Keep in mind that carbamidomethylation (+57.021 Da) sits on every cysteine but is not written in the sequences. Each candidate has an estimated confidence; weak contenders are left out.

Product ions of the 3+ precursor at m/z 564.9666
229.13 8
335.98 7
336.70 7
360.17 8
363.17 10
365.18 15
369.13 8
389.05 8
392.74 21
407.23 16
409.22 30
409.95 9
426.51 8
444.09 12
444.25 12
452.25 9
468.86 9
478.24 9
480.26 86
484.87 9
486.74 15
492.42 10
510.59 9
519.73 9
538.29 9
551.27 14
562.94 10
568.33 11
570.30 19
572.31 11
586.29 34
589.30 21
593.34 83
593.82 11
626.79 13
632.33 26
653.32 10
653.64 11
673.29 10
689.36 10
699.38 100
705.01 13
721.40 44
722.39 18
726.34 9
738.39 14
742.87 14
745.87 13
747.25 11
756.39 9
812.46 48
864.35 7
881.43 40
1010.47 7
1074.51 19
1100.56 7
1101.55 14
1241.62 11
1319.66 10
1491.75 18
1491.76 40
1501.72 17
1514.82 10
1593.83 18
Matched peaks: 409.22 (y3+ +YAR); 480.26 (y4+ +A); 593.34 (y5+ +I); 721.40 (y6+ +Q); 881.43 (y7+ +C); 586.29 (b5+); 699.38 (b6+ +I); 812.46 (b7+ +I); 486.74 (b8++ +C); 1100.56 (b9+ +Q); 229.13 (y2-NH3+)
Interpretation: VTNRDIICQIAYAR
Certainty: high
Modifications: only the fixed ones
Elemental formula: C72H121N23O22S
Error: +0.1 ppm
Share of listed intensity explained: 43%
Backbone bonds with an ion: 7 of 13
Observed mass: 1691.878 Da

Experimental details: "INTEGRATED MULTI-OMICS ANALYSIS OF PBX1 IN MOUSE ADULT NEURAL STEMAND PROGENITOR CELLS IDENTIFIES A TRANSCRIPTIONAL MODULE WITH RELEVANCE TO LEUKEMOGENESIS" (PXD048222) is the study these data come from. The biological source of the sample is Mus musculus. The digest was prepared with trypsin. Spectra were acquired on timsTOF Pro 2. Note that fragments of known charge are reported as if singly charged.